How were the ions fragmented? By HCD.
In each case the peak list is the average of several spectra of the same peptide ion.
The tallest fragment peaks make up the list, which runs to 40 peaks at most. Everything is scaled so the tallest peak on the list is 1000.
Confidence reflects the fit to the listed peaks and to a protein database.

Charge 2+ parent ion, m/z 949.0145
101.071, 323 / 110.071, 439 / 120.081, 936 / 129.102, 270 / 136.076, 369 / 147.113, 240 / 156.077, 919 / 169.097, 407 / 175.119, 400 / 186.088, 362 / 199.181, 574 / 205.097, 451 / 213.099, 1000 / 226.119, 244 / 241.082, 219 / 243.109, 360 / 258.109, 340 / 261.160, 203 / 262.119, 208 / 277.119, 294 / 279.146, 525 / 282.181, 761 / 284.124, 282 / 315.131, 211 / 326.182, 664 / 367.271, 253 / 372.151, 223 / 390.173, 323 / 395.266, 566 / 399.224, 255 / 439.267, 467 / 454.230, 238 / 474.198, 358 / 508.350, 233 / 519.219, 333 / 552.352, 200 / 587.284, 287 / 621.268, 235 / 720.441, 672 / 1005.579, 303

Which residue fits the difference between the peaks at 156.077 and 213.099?
Spacing 57.022 -> glycine (G), residue mass 57.021.

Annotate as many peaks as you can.
Imm-Q (101.07), Imm-H (110.07), Imm-F (120.08), y1+ (156.08), internal PA (169.10), internal GQ (186.09), b2+ (205.10), y2+ (213.10), internal GGQ (243.11), internal QE (258.11), internal FL (261.16), b3+ (262.12), internal EF (277.12), internal PAL (282.18), internal DPA (284.12), internal GQE (315.13), y3+ (326.18), internal GGQE (372.15), b4+ (390.17), internal PALL (395.27), internal IGLD (399.22), y4+ (439.27), internal PALLL (508.35), b5+ (519.22), y5+ (552.35), y7+ (720.44), y10+ (1005.58)

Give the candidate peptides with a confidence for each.
FGGQEFLIGLDPALLLGH (prob. 0.99)

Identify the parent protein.
PTS system galactitol-specific EIIC component (gatC, P69831), residues 286 to 303.

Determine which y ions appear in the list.
y1, y2, y3, y4, y5, y7 and y10.

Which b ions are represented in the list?
b2, b3, b4 and b5.

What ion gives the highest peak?
m/z 213.099 is labelled y2+, which refers to the last 2 residues (GH), charge 1+.